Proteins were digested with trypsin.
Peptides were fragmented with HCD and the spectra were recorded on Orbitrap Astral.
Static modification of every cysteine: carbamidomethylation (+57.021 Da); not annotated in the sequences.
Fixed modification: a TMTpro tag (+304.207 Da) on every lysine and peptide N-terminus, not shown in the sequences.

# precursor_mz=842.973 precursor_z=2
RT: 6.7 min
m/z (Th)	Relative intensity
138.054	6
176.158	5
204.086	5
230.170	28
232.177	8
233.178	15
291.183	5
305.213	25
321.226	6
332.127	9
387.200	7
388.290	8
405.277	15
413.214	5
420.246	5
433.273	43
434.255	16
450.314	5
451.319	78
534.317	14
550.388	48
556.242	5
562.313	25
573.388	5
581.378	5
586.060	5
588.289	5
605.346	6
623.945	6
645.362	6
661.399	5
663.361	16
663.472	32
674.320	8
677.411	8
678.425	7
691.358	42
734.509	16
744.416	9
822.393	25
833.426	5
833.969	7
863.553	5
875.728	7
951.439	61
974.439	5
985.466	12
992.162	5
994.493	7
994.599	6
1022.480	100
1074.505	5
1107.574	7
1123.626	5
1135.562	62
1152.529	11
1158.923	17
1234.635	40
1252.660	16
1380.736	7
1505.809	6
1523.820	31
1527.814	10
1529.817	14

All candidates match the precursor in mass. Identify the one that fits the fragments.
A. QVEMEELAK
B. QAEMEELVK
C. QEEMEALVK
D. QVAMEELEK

C, namely QEEMEALVK.

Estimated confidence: 0.99
Ion assignments: {"451.319": "y(1)", "550.388": "y(2)", "663.472": "y(3)", "734.509": "y(4)", "863.553": "y(5)", "994.599": "y(6)", "1123.626": "y(7)", "1252.660": "y(8)", "433.273": "b(1)", "562.313": "b(2)", "691.358": "b(3)", "822.393": "b(4)", "951.439": "b(5)", "1022.480": "b(6)", "1135.562": "b(7)", "1234.635": "b(8)", "405.277": "a(1)", "534.317": "a(2)", "663.361": "a(3)", "1107.574": "a(7)", "833.969": "prec-18^2+", "332.127": "MEA internal", "305.213": "tag ion"}